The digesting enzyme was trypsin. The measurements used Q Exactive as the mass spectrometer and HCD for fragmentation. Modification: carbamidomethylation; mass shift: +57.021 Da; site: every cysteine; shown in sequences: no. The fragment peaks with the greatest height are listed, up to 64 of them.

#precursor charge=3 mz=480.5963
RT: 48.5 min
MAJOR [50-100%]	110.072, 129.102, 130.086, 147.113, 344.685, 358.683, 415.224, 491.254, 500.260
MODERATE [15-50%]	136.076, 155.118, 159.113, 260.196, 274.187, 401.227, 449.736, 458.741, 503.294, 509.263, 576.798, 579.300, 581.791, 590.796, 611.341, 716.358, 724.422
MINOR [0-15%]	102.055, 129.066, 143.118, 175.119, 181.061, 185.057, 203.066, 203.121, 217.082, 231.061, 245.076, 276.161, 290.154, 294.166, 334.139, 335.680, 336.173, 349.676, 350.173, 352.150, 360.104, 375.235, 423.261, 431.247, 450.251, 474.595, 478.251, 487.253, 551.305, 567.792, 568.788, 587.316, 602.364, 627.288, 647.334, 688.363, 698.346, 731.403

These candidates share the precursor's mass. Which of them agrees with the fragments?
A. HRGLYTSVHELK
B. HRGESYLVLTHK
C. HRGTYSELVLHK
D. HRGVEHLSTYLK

Candidate D: HRGVEHLSTYLK. The matched b and y ions number 5 for A, 3 for B, 3 for C and 17 for D.

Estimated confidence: 0.99
Annotation:
- 102.06: imm(E)
- 110.07: imm(H)
- 129.10: y1-H2O
- 130.09: y1-NH3
- 136.08: imm(Y)
- 147.11: y1
- 260.20: y2
- 276.16: b2-H2O
- 290.15: b5²⁺
- 294.17: b2
- 334.14: internal-STY-H2O
- 349.68: b6-H2O²⁺
- 350.17: b6-NH3²⁺
- 352.15: internal-STY
- 358.68: b6²⁺
- 415.22: b7²⁺
- 423.26: y3
- 431.25: y7²⁺
- 449.74: b8-H2O²⁺
- 450.25: b4
- 458.74: b8²⁺
- 474.60: p-H2O³⁺
- 487.25: y8-NH3²⁺
- 500.26: b9-H2O²⁺
- 509.26: b9²⁺
- 551.31: a5
- 579.30: b5
- 581.79: b10-H2O²⁺
- 590.80: b10²⁺
- 611.34: y5
- 647.33: b11²⁺
- 688.36: a6
- 698.35: b6-H2O
- 716.36: b6
- 724.42: y6